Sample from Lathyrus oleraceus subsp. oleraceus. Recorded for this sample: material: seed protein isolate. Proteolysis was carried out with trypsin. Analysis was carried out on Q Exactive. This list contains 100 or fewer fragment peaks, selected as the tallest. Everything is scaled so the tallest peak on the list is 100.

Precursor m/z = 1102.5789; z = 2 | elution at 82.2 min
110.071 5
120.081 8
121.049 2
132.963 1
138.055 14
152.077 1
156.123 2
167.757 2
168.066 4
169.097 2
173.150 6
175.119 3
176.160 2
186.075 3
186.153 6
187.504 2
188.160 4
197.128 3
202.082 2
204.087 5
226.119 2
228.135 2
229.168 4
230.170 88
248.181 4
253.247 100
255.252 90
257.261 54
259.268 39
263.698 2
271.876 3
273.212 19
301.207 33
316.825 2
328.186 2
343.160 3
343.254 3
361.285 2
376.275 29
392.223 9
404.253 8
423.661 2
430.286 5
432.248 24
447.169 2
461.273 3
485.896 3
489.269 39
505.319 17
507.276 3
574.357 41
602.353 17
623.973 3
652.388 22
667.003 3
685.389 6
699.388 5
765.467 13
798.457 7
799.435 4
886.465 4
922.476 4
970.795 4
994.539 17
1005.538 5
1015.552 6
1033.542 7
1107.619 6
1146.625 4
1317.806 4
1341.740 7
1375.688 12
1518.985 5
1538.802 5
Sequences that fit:
1. (tmt)-AMGIM(ox)NSFINDIFEK(tmt) 99%
PTMs: a TMT 6/10/11-plex tag on the N-terminus, oxidation on M5 and a TMT 6/10/11-plex tag on K15; Calculated mass: 2203.1423 Da; Error: +0.4 ppm; Intensity explained: 48%; Cleavages seen: 10 of 14; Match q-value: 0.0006; Measured neutral mass: 2203.143 Da; Residues the ladder does not order: M5-F8, N10-D11
Matched peaks: 376.28: y1 +K(tmt), 505.32: y2 +E, 652.39: y3 +F, 765.47: y4 +I, 994.54: y6 +ND, 1107.62: y7 +I, 301.21: b1 +(tmt)-A, 432.25: b2 +M, 489.27: b3 +G, 602.35: b4 +I, 1538.80: y11-CH4SO, 685.39: b5-CH4SO, 799.44: b6-CH4SO, 886.47: b7-CH4SO, 1146.63: b9-CH4SO, 1375.69: b11-CH4SO, 273.21: a1, 404.25: a2, 461.27: a3, 574.36: a4, 343.16: IND internal, 120.08: imm. F, 230.17: intact tag